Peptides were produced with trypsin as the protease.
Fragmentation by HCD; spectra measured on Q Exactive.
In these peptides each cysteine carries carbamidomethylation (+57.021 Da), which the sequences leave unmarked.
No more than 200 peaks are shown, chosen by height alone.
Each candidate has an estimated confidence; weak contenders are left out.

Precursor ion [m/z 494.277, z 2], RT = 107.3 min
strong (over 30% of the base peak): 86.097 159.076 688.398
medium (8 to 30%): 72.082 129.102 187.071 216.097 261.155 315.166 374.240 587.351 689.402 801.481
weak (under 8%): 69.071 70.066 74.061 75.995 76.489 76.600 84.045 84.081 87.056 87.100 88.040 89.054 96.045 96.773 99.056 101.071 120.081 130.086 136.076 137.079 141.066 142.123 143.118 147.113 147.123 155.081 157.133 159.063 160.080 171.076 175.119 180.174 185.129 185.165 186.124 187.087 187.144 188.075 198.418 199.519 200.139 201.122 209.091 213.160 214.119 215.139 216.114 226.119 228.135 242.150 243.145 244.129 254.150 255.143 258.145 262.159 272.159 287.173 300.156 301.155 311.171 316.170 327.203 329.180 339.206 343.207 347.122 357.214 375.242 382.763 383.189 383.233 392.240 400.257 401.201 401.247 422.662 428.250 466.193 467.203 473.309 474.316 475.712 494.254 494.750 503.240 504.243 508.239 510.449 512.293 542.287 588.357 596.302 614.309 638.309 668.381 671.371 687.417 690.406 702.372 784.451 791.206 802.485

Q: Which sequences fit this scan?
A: DAITNVINK (0.99)

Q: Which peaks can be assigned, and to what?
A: 72.082 is imm(V), 74.061 is imm(T), 84.081 is imm(K-NH3), 86.097 is imm(L/I), 87.056 is imm(N), 87.100 is imm(L/I) M+1, 88.040 is a1, 129.102 is y1-H2O, 130.086 is y1-NH3, 147.113 is y1, 157.133 is internal-AI-CO, 159.076 is a2, 160.080 is a2 M+1, 185.129 is internal-AI, 185.165 is internal-VI-CO, 186.124 is internal-NV-CO, 187.071 is b2, 187.144 is internal-IT-CO, 188.075 is b2 M+1, 200.139 is internal-IN-CO, 213.160 is internal-VI, 214.119 is internal-NV, 215.139 is internal-IT, 216.097 is internal-TN, 228.135 is internal-IN, 243.145 is y2-H2O, 244.129 is y2-NH3, 261.155 is y2, 262.159 is y2 M+1, 272.159 is a3, 300.156 is b3, 311.171 is internal-ITN-H2O, 315.166 is internal-TNV, 316.170 is internal-TNV M+1, 327.203 is internal-NVI, 329.180 is internal-ITN, 357.214 is y3-NH3, 374.240 is y3, 375.242 is y3 M+1, 383.189 is b4-H2O, 392.240 is y7-H2O++, 401.201 is b4, 401.247 is y7++, 428.250 is y8-NH3++, 473.309 is y4, 474.316 is y4 M+1, 587.351 is y5, 588.357 is y5 M+1, 596.302 is b6-H2O, 614.309 is b6, 671.371 is y6-NH3, 688.398 is y6, 689.402 is y6 M+1, 690.406 is y6 M+2, 784.451 is y7-NH3, 801.481 is y7, 802.485 is y7 M+1

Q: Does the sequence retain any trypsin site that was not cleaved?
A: The peptide contains none.

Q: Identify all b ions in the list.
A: b2, b3, b4 and b6.